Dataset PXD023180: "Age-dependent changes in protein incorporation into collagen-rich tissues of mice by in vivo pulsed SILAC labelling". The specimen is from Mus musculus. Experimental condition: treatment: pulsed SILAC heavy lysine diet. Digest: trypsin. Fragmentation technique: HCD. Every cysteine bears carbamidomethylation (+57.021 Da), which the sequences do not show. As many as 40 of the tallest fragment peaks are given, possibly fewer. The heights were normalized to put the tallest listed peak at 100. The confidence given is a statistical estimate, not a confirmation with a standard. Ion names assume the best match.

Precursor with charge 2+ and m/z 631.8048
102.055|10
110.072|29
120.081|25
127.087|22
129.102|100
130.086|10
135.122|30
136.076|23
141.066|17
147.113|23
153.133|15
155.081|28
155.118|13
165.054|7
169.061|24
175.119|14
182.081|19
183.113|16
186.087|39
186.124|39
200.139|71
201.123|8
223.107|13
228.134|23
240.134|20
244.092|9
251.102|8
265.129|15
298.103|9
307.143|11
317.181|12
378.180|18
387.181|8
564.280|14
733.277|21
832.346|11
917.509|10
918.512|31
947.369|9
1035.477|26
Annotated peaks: 102.055 [immonium E] | 129.102 [y1-H2O] | 130.086 [y1-NH3] | 147.113 [y1] | 200.139 [a2] | 228.134 [b2] | 244.092 [int. GGE] | 307.143 [y2] | 378.180 [y3] | 564.280 [y5] | 1035.477 [y10]
Peptide call: NLGGEEVSVACK 0.90
Modifications: only the fixed ones; Theoretical neutral mass: 1261.5973 Da; Precursor mass error: -1.7 ppm; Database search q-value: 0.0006; Species: Mus musculus; Precursor neutral mass: 1261.595 Da; Order not shown by the fragments: N1-L2, G3-V7, S8-V9